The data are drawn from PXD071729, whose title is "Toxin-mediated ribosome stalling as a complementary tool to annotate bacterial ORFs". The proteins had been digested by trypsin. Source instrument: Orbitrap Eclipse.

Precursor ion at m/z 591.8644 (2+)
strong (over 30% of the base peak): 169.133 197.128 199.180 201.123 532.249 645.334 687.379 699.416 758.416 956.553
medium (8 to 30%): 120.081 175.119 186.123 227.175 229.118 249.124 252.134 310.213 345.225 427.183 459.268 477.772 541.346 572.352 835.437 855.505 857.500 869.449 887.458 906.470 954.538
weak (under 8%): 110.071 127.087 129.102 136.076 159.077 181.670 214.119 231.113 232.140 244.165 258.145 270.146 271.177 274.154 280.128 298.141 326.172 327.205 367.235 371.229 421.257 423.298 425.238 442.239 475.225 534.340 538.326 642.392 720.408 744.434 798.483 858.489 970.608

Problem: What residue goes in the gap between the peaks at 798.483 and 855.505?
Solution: A gap of 57.022 fits glycine (G), residue mass 57.021.

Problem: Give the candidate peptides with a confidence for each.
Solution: LLTGVGTPLVGR
Confidence: 0.99
Alternative assignments: -

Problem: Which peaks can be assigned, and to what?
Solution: y1 at 175.119, y2 at 232.140, y5 at 541.346, y7 at 699.416, y8 at 798.483, y9 at 855.505, y10 at 956.553, b2 at 227.175, b3-H2O at 310.213, b4-H2O at 367.235, a2 at 199.180, internal GVG at 214.119, internal TGV at 258.145, internal LTGV at 371.229
Probable co-eluting peptide: DIPVLIGGGGER (2+, m/z 591.83): b2 at 229.118, b3 at 326.172, b4 at 425.238, y5 at 475.225, y6 at 532.249, b5 at 538.326, y7 at 645.334, y8 at 758.416, y10 at 954.538